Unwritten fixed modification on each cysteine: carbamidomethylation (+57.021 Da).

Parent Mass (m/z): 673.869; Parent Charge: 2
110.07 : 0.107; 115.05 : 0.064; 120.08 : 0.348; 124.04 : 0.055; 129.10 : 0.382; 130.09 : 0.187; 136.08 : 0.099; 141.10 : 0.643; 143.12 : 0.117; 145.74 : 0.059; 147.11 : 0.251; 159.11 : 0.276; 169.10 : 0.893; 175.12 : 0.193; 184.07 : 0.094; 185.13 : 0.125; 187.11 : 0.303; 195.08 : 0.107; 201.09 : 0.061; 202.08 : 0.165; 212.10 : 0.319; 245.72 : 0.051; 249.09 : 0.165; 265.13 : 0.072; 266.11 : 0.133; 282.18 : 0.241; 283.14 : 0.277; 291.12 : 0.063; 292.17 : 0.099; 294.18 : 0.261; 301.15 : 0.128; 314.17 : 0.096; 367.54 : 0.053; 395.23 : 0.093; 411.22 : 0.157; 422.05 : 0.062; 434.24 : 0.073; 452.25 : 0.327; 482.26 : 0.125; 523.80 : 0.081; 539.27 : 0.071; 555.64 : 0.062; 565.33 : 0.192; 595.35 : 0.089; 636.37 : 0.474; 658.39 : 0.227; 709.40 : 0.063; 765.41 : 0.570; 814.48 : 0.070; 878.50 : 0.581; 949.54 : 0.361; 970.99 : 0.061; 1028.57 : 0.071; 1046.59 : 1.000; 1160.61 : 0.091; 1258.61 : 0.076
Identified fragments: 147.11: y1+, 294.18: y2+, 395.23: y3+, 452.25: y4+, 565.33: y5+, 636.37: y6+, 765.41: y7+, 878.50: y8+, 949.54: y9+, 1046.59: y10+, 523.80: y10++, 1160.61: y11+, 187.11: b2+, 301.15: b3+, 129.10: y1-H2O+, 130.09: y1-NH3+, 434.24: y4-H2O+, 1028.57: y10-H2O+, 169.10: b2-H2O+, 283.14: b3-H2O+, 159.11: a2+, 184.07: int. SN-H2O, 185.13: int. AL, 201.09: int. EA, 202.08: int. SN, 212.10: int. NP, 282.18: int. PAL, 314.17: int. ALE, 411.22: int. PALE, 482.26: int. PALEA, 595.35: int. PALEAL, 120.08: imm F
Shortlist:
1. VSNPALEALGTFK 99%
Share of listed intensity explained: 76%
Backbone bonds with an ion: 11 of 12
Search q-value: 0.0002
From protein: ABC-type transporter, periplasmic component: FeTfamily (H16_A0759, Q0KDL4)
Residues: 307-319
Protein's organism: Cupriavidus necator

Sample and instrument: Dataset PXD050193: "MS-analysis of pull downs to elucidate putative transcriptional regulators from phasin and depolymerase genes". Origin (species): Cupriavidus necator H16. Sample details: strain: Re2058/pCB113 (derived from H16); material: promoter pull-down eluate from crude protein extract; medium: mineral salts medium with canola oil and urea; treatment: promoter DNA pull-down. The protein sample was treated with trypsin for digestion. Mass spectrometer used: Q Exactive HF. Fragment m/z values are singly charged equivalents where a charge could be assigned, and as recorded otherwise.